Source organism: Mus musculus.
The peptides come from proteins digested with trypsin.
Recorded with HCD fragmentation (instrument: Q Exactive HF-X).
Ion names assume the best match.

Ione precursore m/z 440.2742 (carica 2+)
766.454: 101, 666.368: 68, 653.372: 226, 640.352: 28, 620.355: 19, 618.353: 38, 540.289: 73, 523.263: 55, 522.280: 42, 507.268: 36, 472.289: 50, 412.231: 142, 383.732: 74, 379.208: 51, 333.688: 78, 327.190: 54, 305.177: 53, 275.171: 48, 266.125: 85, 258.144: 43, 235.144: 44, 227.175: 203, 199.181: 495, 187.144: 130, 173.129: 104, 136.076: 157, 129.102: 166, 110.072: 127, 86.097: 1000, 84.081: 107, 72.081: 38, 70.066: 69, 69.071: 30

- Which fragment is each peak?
  275.171 y2
412.231 y3
540.289 y4
653.372 y5
327.190 y5(2+)
766.454 y6
383.732 y6(2+)
227.175 b2
129.102 y1-H2O
258.144 y2-NH3
522.280 y4-H2O
523.263 y4-NH3
199.181 a2
266.125 int. QH
379.208 int. IQH
507.268 int. IQHQ
84.081 K-NH3 immonium
86.097 L/I immonium
110.072 H immonium

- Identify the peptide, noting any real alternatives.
  ILIQHQK
Confidence: near certain, 99%

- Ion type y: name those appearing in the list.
  y2, y3, y4, y5 and y6.